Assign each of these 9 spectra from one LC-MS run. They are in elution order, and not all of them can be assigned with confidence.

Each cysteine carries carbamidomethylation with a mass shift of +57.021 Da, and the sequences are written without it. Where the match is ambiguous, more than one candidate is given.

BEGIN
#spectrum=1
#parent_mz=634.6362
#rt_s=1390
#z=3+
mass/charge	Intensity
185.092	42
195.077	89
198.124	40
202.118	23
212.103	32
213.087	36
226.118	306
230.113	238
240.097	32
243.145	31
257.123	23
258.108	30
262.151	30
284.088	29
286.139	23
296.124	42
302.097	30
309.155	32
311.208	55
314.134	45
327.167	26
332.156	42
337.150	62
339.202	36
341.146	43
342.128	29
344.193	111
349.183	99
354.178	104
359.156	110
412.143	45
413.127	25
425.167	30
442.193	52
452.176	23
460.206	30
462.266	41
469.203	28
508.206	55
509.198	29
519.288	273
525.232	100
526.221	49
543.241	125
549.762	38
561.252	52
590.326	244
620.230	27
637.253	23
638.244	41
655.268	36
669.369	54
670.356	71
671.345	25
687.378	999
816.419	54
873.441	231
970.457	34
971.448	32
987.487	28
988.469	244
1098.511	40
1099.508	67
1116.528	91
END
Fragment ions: 262.151 -> y2, 349.183 -> y3, 462.266 -> y4, 519.288 -> y5, 590.326 -> y6, 687.378 -> y7, 344.193 -> y7^2, 816.419 -> y8, 873.441 -> y9, 988.469 -> y10, 1116.528 -> y11, 230.113 -> b2, 359.156 -> b3, 460.206 -> b4, 561.252 -> b5, 332.156 -> y3-NH3, 669.369 -> y7-H2O, 670.356 -> y7-NH3, 970.457 -> y10-H2O, 971.448 -> y10-NH3, 1098.511 -> y11-H2O, 1099.508 -> y11-NH3, 549.762 -> y11-H2O^2, 212.103 -> b2-H2O, 213.087 -> b2-NH3, 341.146 -> b3-H2O, 342.128 -> b3-NH3, 442.193 -> b4-H2O, 543.241 -> b5-H2O, 202.118 -> a2, 198.124 -> internal PQ-CO, 226.118 -> internal PQ, 240.097 -> internal QE-H2O, 257.123 -> internal QQ, 258.108 -> internal QE, 284.088 -> internal N[+0.9840]GE-H2O, 302.097 -> internal N[+0.9840]GE, 309.155 -> internal TPQ-H2O, 327.167 -> internal TPQ, 339.202 -> internal PAGL, 354.178 -> internal PQQ, 469.203 -> internal PQQN[+0.9840], 655.268 -> internal PQQN[+0.9840]GE
Matches:
1) TQETTPQQN[+0.9840]GEPAGLSSR 90%

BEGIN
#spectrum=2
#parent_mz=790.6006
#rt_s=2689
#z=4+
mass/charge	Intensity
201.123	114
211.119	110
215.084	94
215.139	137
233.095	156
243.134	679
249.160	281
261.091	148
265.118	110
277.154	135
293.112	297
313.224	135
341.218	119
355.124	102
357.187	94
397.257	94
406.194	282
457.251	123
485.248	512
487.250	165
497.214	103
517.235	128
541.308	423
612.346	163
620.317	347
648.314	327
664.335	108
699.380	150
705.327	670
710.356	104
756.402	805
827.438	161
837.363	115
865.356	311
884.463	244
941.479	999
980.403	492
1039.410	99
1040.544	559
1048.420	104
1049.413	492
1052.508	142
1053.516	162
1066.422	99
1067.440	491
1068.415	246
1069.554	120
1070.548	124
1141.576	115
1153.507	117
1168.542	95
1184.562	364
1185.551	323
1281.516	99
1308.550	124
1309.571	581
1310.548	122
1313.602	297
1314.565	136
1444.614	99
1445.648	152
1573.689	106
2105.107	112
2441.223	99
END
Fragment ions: 397.257 -> y3, 541.308 -> y5, 612.346 -> y6, 699.380 -> y7, 756.402 -> y8, 827.438 -> y9, 884.463 -> y10, 941.479 -> y11, 1069.554 -> y12, 1184.562 -> y13, 1313.602 -> y14, 1573.689 -> y16, 837.363 -> y24^3, 357.187 -> b3, 485.248 -> b4, 648.314 -> b5, 705.327 -> b6, 865.356 -> b7, 1066.422 -> b9, 1308.550 -> b11, 1052.508 -> y12-NH3, 211.119 -> b2-NH3, 1048.420 -> b9-H2O, 1049.413 -> b9-NH3, 457.251 -> a4, 620.317 -> a5, 201.123 -> internal SL, 215.139 -> internal LE-CO, 233.095 -> internal EM-CO, 243.134 -> internal LE, 249.160 -> internal YL-CO, 261.091 -> internal EM, 265.118 -> internal EY-CO, 277.154 -> internal YL, 293.112 -> internal EY, 406.194 -> internal LEY, 1053.516 -> y12-NH3+i, 1070.548 -> y12+i
Matches:
1) AREQYGCNSLEYLEMEDQGGAGSAGSHIK at M+2 45%
2) AREQYGCN[+0.9840]SLEYLEMEDQGGAGSAGSHIK at M+1 40%
The 1 Da shift has two readings: isotope or deamidation.

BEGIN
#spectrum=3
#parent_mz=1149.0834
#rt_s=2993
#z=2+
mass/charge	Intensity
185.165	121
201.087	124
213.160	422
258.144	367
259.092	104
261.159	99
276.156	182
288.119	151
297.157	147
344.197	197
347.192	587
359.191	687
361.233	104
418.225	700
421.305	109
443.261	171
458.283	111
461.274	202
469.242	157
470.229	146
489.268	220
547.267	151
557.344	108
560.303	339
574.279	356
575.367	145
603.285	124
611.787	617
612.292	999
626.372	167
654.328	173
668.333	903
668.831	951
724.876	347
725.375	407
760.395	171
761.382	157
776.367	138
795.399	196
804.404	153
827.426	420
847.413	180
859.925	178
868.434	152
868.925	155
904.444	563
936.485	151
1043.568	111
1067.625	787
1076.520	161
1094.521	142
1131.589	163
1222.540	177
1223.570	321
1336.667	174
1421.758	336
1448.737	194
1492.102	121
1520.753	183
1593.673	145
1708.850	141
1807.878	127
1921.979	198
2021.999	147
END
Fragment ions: 276.156 -> y2, 347.192 -> y3, 418.225 -> y4, 489.268 -> y5, 560.303 -> y6, 776.367 -> y8, 847.413 -> y9, 201.087 -> b2, 827.426 -> b7, 611.787 -> b10^2, 668.333 -> b11^2, 1448.737 -> b12, 724.876 -> b12^2, 760.395 -> b13^2, 868.434 -> b15^2, 258.144 -> y2-H2O, 1076.520 -> b9-NH3, 603.285 -> b10-NH3^2, 795.399 -> b14-NH3^2, 859.925 -> b15-NH3^2, 288.119 -> internal ASE, 612.292 -> b10^2+i, 668.831 -> b11^2+i, 725.375 -> b12^2+i
Matches:
1) AELDRLEHEELLASEAAAAEK at M+2 99%

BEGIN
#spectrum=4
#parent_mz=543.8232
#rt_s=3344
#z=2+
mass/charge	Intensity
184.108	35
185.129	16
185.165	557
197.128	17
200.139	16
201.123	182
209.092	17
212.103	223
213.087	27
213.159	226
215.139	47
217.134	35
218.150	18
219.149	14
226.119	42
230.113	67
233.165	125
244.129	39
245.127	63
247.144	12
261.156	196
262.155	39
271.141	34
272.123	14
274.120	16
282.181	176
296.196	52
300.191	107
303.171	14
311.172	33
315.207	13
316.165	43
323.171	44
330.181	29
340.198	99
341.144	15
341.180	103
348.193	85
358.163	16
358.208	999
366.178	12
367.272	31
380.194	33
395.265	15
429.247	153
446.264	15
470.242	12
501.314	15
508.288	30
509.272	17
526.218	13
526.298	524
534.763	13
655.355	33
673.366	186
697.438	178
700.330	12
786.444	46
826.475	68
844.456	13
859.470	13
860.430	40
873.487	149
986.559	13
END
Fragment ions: 261.156 -> y2, 358.208 -> y3, 429.247 -> y4, 526.298 -> y5, 673.366 -> y6, 786.444 -> y7, 873.487 -> y8, 986.559 -> y9, 213.159 -> b2, 300.191 -> b3, 244.129 -> y2-NH3, 340.198 -> y3-H2O, 341.180 -> y3-NH3, 509.272 -> y5-NH3, 282.181 -> b3-H2O, 395.265 -> b4-H2O, 185.165 -> a2, 184.108 -> internal PN-CO, 201.123 -> internal LS, 212.103 -> internal PN, 217.134 -> internal FP-CO, 245.127 -> internal FP, 316.165 -> internal FPA, 330.181 -> internal SLF-H2O, 348.193 -> internal SLF, 380.194 -> internal PAPN
Matches:
1) VLSLFPAPNK at M+1 99%

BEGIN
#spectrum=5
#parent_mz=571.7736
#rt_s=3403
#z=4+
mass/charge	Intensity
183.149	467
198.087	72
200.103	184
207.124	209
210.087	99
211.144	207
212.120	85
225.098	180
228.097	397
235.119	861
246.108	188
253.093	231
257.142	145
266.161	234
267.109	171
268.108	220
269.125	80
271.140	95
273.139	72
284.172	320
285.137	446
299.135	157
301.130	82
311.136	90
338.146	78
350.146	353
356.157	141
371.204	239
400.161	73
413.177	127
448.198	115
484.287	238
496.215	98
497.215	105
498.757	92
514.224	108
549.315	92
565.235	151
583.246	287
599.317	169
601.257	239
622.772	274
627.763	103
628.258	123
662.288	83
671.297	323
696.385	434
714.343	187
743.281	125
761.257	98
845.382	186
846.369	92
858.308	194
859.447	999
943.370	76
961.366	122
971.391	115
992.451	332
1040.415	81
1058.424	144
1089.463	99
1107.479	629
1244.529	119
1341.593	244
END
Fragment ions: 284.172 -> y2, 371.204 -> y3, 484.287 -> y4, 599.317 -> y5, 714.343 -> y6, 845.382 -> y7, 992.451 -> y8, 1107.479 -> y9, 1244.529 -> y10, 622.772 -> y10^2, 1341.593 -> y11, 671.297 -> y11^2, 246.108 -> b3, 266.161 -> y2-H2O, 1089.463 -> y9-H2O, 662.288 -> y11-H2O^2, 228.097 -> b3-H2O, 299.135 -> b4-H2O, 356.157 -> b5-H2O, 413.177 -> b6-H2O, 514.224 -> b7-H2O, 601.257 -> b8-H2O, 350.146 -> internal PHD, 400.161 -> internal HDF, 497.215 -> internal PHDF, 628.258 -> internal PHDFM, 743.281 -> internal PHDFMD
Matches:
1) SGTAGGTSIPLPHDFMDDLSHK at M+1 99%

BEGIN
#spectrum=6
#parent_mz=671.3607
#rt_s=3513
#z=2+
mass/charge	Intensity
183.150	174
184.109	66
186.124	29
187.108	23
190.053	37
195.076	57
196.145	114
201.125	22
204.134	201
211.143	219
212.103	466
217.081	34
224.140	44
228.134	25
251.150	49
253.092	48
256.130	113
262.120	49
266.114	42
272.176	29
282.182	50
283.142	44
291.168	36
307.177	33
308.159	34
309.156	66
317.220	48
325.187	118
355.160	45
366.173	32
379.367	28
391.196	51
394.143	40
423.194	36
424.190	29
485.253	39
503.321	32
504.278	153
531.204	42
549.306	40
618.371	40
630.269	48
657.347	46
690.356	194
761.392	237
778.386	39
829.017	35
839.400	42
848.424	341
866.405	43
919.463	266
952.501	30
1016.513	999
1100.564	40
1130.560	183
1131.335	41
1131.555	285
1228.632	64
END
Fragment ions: 391.196 -> y3, 504.278 -> y4, 690.356 -> y5, 761.392 -> y6, 848.424 -> y7, 919.463 -> y8, 1016.513 -> y9, 1130.560 -> y10, 211.143 -> b2, 325.187 -> b3, 307.177 -> b3-H2O, 308.159 -> b3-NH3, 183.150 -> a2, 184.109 -> internal PN-CO, 201.125 -> internal LS, 212.103 -> internal PN, 217.081 -> internal SE, 256.130 -> internal PAS, 283.142 -> internal NPA, 309.156 -> internal PNP, 1131.555 -> y10+i
Matches:
1) LPNPASAWLSER at M+1 90%

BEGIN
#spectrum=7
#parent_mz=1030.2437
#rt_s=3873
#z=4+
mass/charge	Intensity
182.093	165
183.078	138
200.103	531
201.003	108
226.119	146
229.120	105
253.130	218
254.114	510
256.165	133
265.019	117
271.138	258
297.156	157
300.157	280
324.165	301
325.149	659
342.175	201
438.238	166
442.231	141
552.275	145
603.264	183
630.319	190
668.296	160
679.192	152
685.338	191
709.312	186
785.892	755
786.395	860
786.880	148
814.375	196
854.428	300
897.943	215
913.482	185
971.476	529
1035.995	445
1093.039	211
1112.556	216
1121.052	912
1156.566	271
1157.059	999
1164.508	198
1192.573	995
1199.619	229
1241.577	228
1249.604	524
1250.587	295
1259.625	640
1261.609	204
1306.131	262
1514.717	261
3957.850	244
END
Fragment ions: 1259.625 -> y10, 630.319 -> y10^2, 785.892 -> y13^2, 854.428 -> y14^2, 897.943 -> y15^2, 971.476 -> y16^2, 1035.995 -> y17^2, 1121.052 -> y19^2, 1156.566 -> y20^2, 1249.604 -> y22^2, 1306.131 -> y23^2, 200.103 -> b2, 271.138 -> b3, 342.175 -> b4, 1112.556 -> y19-NH3^2, 182.093 -> b2-H2O, 183.078 -> b2-NH3, 253.130 -> b3-H2O, 254.114 -> b3-NH3, 324.165 -> b4-H2O, 325.149 -> b4-NH3, 438.238 -> b5-NH3, 552.275 -> b6-H2O, 668.296 -> b7-NH3, 814.375 -> b8-H2O, 709.312 -> b13-NH3^2, 229.120 -> internal LD, 256.165 -> internal AAL, 300.157 -> internal ALD, 786.395 -> y13^2+i, 1157.059 -> y20^2+i
Matches:
1) QAAALDDFKESEEALDAAGIEFSHPVDENNEEVLTRR at M+2 90%

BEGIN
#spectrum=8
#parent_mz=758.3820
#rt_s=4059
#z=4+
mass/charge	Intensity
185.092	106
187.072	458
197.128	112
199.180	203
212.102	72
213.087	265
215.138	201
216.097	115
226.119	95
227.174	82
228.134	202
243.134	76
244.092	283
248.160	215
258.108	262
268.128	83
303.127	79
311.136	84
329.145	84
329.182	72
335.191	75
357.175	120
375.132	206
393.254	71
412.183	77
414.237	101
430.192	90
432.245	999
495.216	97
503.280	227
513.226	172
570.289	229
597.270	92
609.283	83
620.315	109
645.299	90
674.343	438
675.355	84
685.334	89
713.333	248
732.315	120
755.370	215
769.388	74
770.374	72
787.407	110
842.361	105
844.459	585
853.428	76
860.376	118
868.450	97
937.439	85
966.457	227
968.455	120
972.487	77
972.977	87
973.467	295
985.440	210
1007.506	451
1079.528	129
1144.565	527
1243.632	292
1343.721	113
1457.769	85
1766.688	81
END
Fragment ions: 248.160 -> y2, 335.191 -> y3, 432.245 -> y4, 503.280 -> y5, 674.343 -> y7, 844.459 -> y9, 1007.506 -> y10, 1144.565 -> y11, 1243.632 -> y12, 972.487 -> y18^2, 187.072 -> b2, 258.108 -> b3, 329.145 -> b4, 430.192 -> b5, 732.315 -> b8, 860.376 -> b9, 973.467 -> b10, 414.237 -> y4-H2O, 311.136 -> b4-H2O, 412.183 -> b5-H2O, 513.226 -> b6-H2O, 842.361 -> b9-H2O, 185.092 -> internal PS, 199.180 -> internal LL-CO, 216.097 -> internal TN, 227.174 -> internal LL, 228.134 -> internal LN, 244.092 -> internal DQ, 303.127 -> internal TNS, 329.182 -> internal SQL, 357.175 -> internal DQL, 375.132 -> internal MDQ
Matches:
1) N[+0.9840]AAATTNSQLLMDQLNVVHYGIGNAPSTK at M+1 90%

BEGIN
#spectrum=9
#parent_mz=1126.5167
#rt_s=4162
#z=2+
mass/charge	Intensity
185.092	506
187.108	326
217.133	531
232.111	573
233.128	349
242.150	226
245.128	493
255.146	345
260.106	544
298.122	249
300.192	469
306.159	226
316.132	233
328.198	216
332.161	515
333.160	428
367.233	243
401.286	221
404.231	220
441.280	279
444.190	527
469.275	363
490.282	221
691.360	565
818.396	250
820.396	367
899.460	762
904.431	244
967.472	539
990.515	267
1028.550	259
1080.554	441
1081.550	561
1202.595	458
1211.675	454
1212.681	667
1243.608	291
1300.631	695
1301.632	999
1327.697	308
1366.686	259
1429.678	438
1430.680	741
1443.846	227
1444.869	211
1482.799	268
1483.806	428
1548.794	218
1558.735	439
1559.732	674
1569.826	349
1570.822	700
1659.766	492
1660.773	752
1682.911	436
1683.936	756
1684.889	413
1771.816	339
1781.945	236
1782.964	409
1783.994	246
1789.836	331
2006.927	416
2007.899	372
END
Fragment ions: 306.159 -> y2, 490.282 -> y4, 691.360 -> y6, 820.396 -> y7, 967.472 -> y8, 1080.554 -> y9, 1243.608 -> y10, 1300.631 -> y11, 1429.678 -> y12, 1558.735 -> y13, 1659.766 -> y14, 245.128 -> b2, 332.161 -> b3, 217.133 -> a2, 298.122 -> internal PSM-H2O, 316.132 -> internal PSM, 444.190 -> internal PSMQ, 1081.550 -> y9+i, 1301.632 -> y11+i, 1430.680 -> y12+i, 1559.732 -> y13+i, 1660.773 -> y14+i
Matches:
1) FPSMQTEEGYLFESNAIMR at M+2 98%

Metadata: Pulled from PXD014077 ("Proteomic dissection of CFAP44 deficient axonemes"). The sample was obtained from Leishmania mexicana MHOM/GT/2001/U1103. The study asks how loss of the axonemal protein CFAP44 changes the protein composition of the Leishmania mexicana flagellar axoneme. Flagellar skeletons were purified from CFAP44 knockout promastigotes and the parental Cas9 T7 line and compared by label-free quantitative proteomics. Experimental condition: strain: MHOM/GT/2001/U1103 Cas9 T7; material: flagellar skeletons (axonemes) of promastigotes; genotype: parental (Cas9 T7); extract: detergent- and salt-insoluble flagellar skeleton fraction. The digest was prepared with trypsin. The mass spectrometer used was Q Exactive, with HCD as the fragmentation method.